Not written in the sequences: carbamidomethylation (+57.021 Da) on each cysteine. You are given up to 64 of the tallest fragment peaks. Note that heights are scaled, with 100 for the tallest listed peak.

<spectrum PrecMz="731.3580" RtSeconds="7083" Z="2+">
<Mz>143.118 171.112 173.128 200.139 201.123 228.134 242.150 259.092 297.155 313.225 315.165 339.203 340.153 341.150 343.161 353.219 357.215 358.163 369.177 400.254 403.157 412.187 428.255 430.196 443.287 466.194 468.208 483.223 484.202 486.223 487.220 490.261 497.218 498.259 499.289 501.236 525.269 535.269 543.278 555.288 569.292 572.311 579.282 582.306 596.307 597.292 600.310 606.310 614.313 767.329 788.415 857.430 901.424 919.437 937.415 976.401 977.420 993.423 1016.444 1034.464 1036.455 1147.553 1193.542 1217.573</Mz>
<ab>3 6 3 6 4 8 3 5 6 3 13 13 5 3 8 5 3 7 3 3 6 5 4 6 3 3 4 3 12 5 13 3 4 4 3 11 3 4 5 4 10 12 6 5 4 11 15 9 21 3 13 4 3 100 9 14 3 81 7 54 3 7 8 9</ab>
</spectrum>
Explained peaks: 173.128 is a2 | 201.123 is b2 | 297.155 is b3-H2O | 315.165 is b3 | 343.161 is int. NID | 400.254 is a4 | 428.255 is b4 | 430.196 is int. SNID | 525.269 is b5-H2O | 535.269 is y5 | 543.278 is b5 | 606.310 is y6 | 901.424 is y9-H2O | 919.437 is y9 | 1016.444 is y10-H2O | 1034.464 is y10 | 1147.553 is y11
Candidates, best first:
  ISNIDPTDAGETTK (confidence 0.90)
Modified residues: none
Chemical formula: C60H100N16O26
Theoretical neutral mass: 1460.6995 Da
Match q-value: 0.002
Observed mass: 1460.701 Da

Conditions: Species sampled: Schaalia odontolytica. Recorded for this sample: material: cell wall; medium: brain heart infusion (BHI) broth; time: 24 h growth; extract: mutanolysin-released cell wall proteins. The protease here was trypsin. The peptides were measured on Orbitrap Fusion.